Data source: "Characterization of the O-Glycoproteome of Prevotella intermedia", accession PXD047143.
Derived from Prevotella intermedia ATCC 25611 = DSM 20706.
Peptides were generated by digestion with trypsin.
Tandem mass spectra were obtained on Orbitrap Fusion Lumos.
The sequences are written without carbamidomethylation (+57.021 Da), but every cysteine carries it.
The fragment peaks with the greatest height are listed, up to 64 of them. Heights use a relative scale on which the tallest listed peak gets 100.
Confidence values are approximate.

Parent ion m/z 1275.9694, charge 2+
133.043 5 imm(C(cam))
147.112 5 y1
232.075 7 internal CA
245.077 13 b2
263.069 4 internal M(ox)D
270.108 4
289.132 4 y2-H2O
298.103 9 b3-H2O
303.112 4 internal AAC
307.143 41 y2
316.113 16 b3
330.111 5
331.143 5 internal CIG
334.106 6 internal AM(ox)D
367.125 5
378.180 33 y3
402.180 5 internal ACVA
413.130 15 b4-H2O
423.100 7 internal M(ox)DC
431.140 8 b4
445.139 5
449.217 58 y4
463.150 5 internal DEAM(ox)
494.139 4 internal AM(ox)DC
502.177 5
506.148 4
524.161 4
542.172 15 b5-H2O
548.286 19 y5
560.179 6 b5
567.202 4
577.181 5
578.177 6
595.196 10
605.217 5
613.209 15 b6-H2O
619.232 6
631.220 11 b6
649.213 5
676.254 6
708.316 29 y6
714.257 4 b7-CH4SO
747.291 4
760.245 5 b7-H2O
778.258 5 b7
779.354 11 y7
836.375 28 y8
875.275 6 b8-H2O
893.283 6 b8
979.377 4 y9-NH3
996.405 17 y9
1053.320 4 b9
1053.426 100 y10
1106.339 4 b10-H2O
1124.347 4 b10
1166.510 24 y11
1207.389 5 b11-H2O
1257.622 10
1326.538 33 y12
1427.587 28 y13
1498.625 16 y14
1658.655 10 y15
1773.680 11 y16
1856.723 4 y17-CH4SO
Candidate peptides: {"EDADEAM(ox)DCATCIGCGACVAACK": "high, 99%"}
PTMs: oxidation on M7
Elemental formula: C95H155N29O41S6
Calculated monoisotopic mass: 2549.9260 Da
Precursor mass error: -0.7 ppm
Share of listed intensity explained: 88%
Residues whose order the peaks leave open: E1-D2